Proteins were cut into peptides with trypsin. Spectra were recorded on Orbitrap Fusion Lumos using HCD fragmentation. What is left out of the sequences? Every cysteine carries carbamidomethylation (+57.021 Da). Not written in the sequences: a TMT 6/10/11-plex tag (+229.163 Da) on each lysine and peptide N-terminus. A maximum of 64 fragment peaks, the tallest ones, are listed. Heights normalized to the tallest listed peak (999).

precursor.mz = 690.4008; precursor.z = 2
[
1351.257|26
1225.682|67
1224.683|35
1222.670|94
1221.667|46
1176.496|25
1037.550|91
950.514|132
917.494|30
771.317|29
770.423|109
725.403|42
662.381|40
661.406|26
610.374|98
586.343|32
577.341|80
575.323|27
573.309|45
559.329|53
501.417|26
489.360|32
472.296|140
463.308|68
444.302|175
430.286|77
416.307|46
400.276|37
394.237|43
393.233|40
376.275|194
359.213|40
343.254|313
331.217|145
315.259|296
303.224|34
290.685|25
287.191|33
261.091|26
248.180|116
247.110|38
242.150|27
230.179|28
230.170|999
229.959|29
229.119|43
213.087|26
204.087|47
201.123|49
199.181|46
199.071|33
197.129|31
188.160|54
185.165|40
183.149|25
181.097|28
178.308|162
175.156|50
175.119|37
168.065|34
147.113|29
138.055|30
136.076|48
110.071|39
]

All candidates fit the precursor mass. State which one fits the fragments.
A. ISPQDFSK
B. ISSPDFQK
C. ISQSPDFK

Candidate A.

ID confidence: 99%
Ion assignments: whole tag (230.170) | a1 (315.259) | b1 (343.254) | y1 (376.275) | b2 (430.286) | y2 (463.308) | y3 (610.374) | y4 (725.403) | b5 (770.423) | b6 (917.494) | y6 (950.514) | y7 (1037.550)